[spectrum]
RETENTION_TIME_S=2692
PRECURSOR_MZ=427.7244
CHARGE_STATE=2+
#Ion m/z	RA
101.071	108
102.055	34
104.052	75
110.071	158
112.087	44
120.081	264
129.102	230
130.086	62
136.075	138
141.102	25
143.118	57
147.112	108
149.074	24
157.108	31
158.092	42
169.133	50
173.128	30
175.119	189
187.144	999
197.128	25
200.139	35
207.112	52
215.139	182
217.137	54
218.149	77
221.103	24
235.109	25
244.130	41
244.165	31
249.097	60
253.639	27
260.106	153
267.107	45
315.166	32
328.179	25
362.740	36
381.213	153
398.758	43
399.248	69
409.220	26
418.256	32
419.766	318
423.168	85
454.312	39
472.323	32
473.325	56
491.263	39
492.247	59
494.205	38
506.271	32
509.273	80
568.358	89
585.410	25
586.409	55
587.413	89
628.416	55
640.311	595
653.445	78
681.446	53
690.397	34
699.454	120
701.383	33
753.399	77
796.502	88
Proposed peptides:
  TLMQYAK | firm
Modifications: none
Chemical formula: C38H63N9O11S
Precursor error: -3.0 ppm
Intensity explained: 56%
Bond coverage: 6 of 6
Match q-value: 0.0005
Neutral mass: 853.434 Da
Residues the ladder does not order: none
Matched peaks: 101.071 imm Q, 104.052 imm M, 129.102 y1-H2O, 130.086 y1-NH3, 136.075 imm Y, 147.112 y1, 187.144 a2, 197.128 b2-H2O, 200.139 y2-H2O, 207.112 internal YA-CO, 215.139 b2, 218.149 y2, 235.109 internal YA, 260.106 internal MQ, 381.213 y3, 423.168 internal MQY, 491.263 y4-H2O, 492.247 y4-NH3, 494.205 internal MQYA, 509.273 y4, 640.311 y5, 753.399 y6
Likely also present: RAILNLR, charge 2, m/z 428.28; its peaks: 175.119 y1, 454.312 b4, 568.358 b5, 628.416 y5, 699.454 y6

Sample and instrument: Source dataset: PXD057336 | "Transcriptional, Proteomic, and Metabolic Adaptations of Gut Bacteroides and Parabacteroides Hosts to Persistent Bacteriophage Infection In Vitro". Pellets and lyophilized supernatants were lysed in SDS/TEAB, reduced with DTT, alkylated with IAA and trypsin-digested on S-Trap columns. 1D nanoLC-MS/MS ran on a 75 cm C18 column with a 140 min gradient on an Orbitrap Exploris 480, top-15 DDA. Enzyme: trypsin. Which instrument and fragmentation? Orbitrap Exploris 480 and HCD.